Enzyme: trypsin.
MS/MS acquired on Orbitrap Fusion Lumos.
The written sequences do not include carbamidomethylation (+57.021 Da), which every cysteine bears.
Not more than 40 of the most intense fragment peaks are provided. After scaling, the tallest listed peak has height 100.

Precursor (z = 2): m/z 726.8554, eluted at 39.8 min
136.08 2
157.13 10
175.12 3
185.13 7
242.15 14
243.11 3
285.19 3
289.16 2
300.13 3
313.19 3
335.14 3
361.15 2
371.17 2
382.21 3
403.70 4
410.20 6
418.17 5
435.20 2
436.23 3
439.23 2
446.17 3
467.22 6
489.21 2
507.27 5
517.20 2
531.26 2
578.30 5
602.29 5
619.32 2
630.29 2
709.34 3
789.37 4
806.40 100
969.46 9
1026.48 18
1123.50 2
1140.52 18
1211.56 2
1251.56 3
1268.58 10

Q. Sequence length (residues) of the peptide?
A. 14 residues.

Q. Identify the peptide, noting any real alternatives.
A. ALGANGYPMAAFNR, probability 99%

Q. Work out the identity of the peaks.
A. immonium Y = 136.08, a2+ = 157.13, y1+ = 175.12, b2+ = 185.13, b3+ = 242.15, GAN internal = 243.11, a4+ = 285.19, y2+ = 289.16, GANG internal = 300.13, b4+ = 313.19, NGY internal = 335.14, PMAA internal = 371.17, y7++ = 403.70, b5-NH3+ = 410.20, y3+ = 436.23, b6-NH3+ = 467.22, y4+ = 507.27, y5+ = 578.30, b7-NH3+ = 630.29, y6+ = 709.34, y7-NH3+ = 789.37, y7+ = 806.40, y8+ = 969.46, y9+ = 1026.48, y10-NH3+ = 1123.50, y10+ = 1140.52, y11+ = 1211.56, y12-NH3+ = 1251.56, y12+ = 1268.58

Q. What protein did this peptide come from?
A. CARDB domain-containing protein (PIOMA14_I_1237, A0A0S3UJS1), residues 402 to 415; the same sequence is also encoded elsewhere (other genes: 5).

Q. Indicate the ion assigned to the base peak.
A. m/z 806.40 = y7+; the last 7 residues (PMAAFNR), charge 1+.